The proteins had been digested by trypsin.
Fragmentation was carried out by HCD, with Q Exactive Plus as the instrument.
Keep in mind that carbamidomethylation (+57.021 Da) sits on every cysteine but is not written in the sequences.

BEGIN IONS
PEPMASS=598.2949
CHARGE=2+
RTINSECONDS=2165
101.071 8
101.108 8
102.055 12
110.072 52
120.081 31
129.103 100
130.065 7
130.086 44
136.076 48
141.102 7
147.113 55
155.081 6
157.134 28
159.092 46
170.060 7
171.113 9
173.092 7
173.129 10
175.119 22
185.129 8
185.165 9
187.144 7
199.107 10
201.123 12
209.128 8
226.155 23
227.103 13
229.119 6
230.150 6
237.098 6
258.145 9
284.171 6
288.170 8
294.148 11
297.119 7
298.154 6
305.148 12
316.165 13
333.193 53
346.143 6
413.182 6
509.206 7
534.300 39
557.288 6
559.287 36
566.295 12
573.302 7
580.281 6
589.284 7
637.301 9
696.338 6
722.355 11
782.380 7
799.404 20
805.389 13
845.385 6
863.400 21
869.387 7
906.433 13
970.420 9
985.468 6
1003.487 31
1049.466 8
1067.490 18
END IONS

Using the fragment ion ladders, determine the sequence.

Since the precursor at m/z 598.2949 has charge 2+, its neutral mass is 1194.575 Da.

We read the y series from the C-terminus, starting from water plus a proton (19.018):
y1 147.113: +128.095 = K
y2 333.193: +186.080 = W
y4 559.287: +226.094 = tentatively E + P, order unknown
y5 722.355: +163.068 = Y
y6 869.387: +147.032 = M(+15.99)
y8 1067.490: +198.103 = tentatively P + T, order unknown
MH+ minus the last y ion: 128.09 = K

b ladder (N-terminus first), start = proton (1.007):
b2 226.155: +225.148 = tentatively K + P, order unknown
b 637.301: +411.146 = a stretch that the mass alone does not identify
b 863.400: +226.099 = tentatively E + P, order unknown
Interval from the last b ion to the full peptide (MH+ less H2O): 314.17 = tentatively K + W, order unknown

The complement of y 1067.490 lies 97.06 from b 226.155: P
The complement of y 869.387 lies 101.05 from b 226.155: T

Combined: KPTM[Oxidation]Y<226.099>WK. These steps give only the mass of each gap.

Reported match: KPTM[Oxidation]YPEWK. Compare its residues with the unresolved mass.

226.099: PE, 226.095 by calculation
Whole peptide: calculated 1194.574 Da, measured 1194.575.

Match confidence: 0.99
Fragment annotation: y(1) at 147.113 | y(2) at 333.193 | y(4) at 559.287 | y(5) at 722.355 | y(6) at 869.387 | y(8) at 1067.490 | b(2) at 226.155 | b(5) at 637.301 | b(7) at 863.400 | y(1)-H2O at 129.103 | y(1)-NH3 at 130.086 | y(2)-NH3 at 316.165 | y(6)-CH4SO at 805.389 | y(7)-CH4SO at 906.433 | y(8)-CH4SO at 1003.487 | b(2)-NH3 at 209.128 | b(5)-CH4SO at 573.302 | b(7)-CH4SO at 799.404 | b(7)-H2O at 845.385 | a(1) at 101.108 | parent-CH4SO++ at 566.295 | parent-H2O++ at 589.284 | internal PT-CO at 171.113 | internal PT at 199.107 | internal PE at 227.103 | internal PTM[Oxidation] at 346.143 | internal PEW at 413.182 | internal PTM[Oxidation]Y at 509.206 | E immonium at 102.055 | Y immonium at 136.076 | W immonium at 159.092